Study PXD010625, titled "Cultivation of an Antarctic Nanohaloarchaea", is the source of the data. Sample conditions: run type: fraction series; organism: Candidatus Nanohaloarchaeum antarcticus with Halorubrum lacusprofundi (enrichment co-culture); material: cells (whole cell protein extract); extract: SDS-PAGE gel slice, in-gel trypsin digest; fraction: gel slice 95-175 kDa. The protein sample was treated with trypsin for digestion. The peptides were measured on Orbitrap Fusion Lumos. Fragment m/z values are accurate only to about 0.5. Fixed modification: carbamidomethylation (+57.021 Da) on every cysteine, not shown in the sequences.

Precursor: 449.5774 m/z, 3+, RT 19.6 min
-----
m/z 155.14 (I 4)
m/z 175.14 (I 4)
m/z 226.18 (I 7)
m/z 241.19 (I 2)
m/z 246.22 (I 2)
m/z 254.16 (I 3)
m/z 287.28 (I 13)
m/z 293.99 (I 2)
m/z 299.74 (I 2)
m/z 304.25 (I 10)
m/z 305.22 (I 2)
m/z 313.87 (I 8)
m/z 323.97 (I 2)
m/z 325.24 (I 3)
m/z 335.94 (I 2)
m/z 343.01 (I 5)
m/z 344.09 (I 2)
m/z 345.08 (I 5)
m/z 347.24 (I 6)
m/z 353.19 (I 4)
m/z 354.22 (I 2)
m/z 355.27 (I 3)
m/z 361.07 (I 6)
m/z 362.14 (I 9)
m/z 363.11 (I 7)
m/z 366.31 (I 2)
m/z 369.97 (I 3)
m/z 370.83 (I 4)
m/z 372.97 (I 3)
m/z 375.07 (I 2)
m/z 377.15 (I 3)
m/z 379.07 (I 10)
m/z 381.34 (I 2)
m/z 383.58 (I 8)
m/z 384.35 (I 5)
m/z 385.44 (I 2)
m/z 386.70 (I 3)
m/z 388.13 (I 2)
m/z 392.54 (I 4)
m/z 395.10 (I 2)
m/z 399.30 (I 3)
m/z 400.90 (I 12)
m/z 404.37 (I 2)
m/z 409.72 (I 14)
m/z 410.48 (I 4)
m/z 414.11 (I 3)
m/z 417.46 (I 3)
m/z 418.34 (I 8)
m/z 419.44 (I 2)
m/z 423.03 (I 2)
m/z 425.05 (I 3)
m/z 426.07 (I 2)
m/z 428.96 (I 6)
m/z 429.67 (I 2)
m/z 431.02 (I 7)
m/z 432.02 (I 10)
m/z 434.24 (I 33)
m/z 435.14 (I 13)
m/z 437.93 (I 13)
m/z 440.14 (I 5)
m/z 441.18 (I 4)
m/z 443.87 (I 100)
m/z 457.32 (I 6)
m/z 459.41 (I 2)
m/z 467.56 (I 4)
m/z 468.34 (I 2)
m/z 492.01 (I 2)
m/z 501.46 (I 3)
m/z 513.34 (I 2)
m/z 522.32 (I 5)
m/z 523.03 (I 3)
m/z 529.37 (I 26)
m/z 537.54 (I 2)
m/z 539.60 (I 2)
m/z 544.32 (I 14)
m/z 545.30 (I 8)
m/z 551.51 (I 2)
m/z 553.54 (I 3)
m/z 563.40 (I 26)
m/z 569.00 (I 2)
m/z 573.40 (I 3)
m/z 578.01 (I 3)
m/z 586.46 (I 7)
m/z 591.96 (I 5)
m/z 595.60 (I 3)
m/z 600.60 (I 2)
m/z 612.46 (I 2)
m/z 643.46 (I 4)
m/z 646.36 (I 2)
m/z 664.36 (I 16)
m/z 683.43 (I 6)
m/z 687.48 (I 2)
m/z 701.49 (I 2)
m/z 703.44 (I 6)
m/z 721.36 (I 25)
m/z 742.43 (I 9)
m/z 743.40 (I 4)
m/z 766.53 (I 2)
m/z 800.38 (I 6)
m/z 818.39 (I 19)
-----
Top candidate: FRPKPGTESTAR - 0.99
Calculated mass: 1345.7102 Da; Bond coverage: 9 of 11; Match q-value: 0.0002; Order not shown by the fragments: F1-R2, P3-K4
Fragment matches: y1 = 175.14, y2 = 246.22, b2 = 304.25, b5++ = 313.87, y3 = 347.24, y11+++ or y8-H2O++ = 400.90, y8++ = 409.72, y4 = 434.24, y4 isotope = 435.14, parent-H2O+++ = 443.87, b4 = 529.37, y5 = 563.40, y6 = 664.36, b6 = 683.43, y7 = 721.36, y8 = 818.39